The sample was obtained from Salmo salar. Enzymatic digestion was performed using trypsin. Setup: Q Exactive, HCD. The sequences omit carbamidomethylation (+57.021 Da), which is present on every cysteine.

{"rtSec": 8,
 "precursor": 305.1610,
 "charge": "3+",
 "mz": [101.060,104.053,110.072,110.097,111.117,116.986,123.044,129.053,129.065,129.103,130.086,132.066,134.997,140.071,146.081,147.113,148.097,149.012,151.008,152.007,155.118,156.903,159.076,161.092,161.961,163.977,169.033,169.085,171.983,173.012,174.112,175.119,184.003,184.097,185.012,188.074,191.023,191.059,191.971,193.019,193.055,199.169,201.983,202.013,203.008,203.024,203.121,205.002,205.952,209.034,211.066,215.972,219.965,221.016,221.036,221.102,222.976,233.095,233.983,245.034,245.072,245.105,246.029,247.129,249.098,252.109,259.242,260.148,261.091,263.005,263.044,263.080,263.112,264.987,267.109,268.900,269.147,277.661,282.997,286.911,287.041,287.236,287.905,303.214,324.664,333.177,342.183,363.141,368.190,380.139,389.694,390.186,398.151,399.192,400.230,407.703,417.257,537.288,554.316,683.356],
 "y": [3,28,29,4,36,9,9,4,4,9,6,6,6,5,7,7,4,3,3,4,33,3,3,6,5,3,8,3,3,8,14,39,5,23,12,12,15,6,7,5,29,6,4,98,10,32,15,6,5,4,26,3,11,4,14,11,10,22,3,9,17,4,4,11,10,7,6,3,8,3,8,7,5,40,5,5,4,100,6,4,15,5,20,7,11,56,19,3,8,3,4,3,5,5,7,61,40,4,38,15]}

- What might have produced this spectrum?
  1. VMEHNKR (0.99)

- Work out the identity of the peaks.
  imm. M 104.053, imm. H 110.072, y1 175.119, a2 203.121, y4-NH3++ 269.147, y4++ 277.661, y2 303.214, y5-H2O++ 333.177, y5++ 342.183, internal-MEH-H2O 380.139, internal-MEH 398.151, y6-NH3++ 399.192, y3-NH3 400.230, y6++ 407.703, y3 417.257, y4-NH3 537.288, y4 554.316, y5 683.356

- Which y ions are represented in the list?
  y1, y2, y3, y4, y5 and y6.

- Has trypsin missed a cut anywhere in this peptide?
  1 in total, after K6.